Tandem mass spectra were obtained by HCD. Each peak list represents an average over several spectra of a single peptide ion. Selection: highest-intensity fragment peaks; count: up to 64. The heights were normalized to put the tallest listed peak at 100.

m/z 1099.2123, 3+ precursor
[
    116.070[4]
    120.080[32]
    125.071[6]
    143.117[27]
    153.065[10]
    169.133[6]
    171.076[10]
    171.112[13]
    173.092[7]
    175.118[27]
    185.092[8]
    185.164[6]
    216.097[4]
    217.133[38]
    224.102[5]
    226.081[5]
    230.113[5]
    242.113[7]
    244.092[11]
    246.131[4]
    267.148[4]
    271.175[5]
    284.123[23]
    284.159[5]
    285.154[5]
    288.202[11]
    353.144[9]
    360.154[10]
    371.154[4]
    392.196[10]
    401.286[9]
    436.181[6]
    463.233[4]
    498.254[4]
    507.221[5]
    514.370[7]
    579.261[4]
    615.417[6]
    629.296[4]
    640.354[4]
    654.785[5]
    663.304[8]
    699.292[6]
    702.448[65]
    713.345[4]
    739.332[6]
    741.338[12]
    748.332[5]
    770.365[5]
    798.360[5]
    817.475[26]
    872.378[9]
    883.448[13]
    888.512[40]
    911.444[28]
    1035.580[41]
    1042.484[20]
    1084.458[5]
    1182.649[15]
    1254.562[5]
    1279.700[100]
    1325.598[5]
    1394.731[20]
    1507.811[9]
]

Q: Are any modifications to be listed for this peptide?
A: Yep: carbamidomethylation on T15.

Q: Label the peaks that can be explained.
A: 175.118 y1 +R | 288.202 y2 +I | 401.286 y3 +I | 514.370 y4 +L | 615.417 y5 +T | 702.448 y6 +S | 817.475 y7 +D | 888.512 y8 +A | 1035.580 y9 +F | 1182.649 y10 +F | 1279.700 y11 +P | 640.354 y11²⁺ | 1394.731 y12 +D | 1507.811 y13 +I | 171.112 b2 +GI | 285.154 b3 +N | 271.175 y2-NH3 | 143.117 a2 | 216.097 internal-NE-CO | 226.081 internal-NE-H2O | 230.113 internal-T[Carbamidomethyl]A | 244.092 internal-NE | 284.123 internal-PDA | 360.154 internal-DPF | 371.154 internal-PDAS | 392.196 internal-PFF | 463.233 internal-PFFA | 507.221 internal-DPFF | 120.080 imm F

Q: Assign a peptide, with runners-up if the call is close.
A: GINESDMVLMPDAST[Carbamidomethyl]AVIDPFFADSTLIIR
Estimated confidence: near certain